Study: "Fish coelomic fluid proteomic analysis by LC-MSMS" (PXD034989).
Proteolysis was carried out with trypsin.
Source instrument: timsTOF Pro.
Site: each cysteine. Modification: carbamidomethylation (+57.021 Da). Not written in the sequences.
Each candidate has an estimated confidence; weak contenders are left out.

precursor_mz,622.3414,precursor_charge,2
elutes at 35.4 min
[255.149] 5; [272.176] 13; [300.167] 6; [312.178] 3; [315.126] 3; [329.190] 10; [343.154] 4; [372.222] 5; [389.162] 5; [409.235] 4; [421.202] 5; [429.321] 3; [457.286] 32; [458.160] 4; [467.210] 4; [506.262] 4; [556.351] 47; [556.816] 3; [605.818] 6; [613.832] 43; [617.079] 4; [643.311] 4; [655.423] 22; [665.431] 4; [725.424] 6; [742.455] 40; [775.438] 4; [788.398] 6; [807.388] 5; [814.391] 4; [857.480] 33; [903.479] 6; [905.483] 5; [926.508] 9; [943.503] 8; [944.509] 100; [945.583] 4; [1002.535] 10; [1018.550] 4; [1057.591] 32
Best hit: WLSDSVVKPGR
ID confidence: 99%
Monoisotopic mass: 1242.6721 Da
Precursor error: -3.1 ppm
Explained intensity: 76%
Bond coverage: 8 of 10
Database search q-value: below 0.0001
Precursor neutral mass: 1242.668 Da
Order not shown by the fragments: P9-R11
Explained peaks:
[255.149] 5 ?; [272.176] 13 a2; [300.167] 6 b2; [312.178] 3 ?; [315.126] 3 ?; [329.190] 10 y3; [343.154] 4 ?; [372.222] 5 ?; [389.162] 5 int. SDSV; [409.235] 4 ?; [421.202] 5 ?; [429.321] 3 ?; [457.286] 32 y4; [458.160] 4 ?; [467.210] 4 ?; [506.262] 4 ?; [556.351] 47 y5; [556.816] 3 ?; [605.818] 6 ?; [613.832] 43 precursor-17^2+; [617.079] 4 ?; [643.311] 4 ?; [655.423] 22 y6; [665.431] 4 ?; [725.424] 6 y7-17; [742.455] 40 y7; [775.438] 4 ?; [788.398] 6 ?; [807.388] 5 ?; [814.391] 4 ?; [857.480] 33 y8; [903.479] 6 ?; [905.483] 5 ?; [926.508] 9 y9-18; [943.503] 8 ?; [944.509] 100 y9; [945.583] 4 ?; [1002.535] 10 ?; [1018.550] 4 ?; [1057.591] 32 y10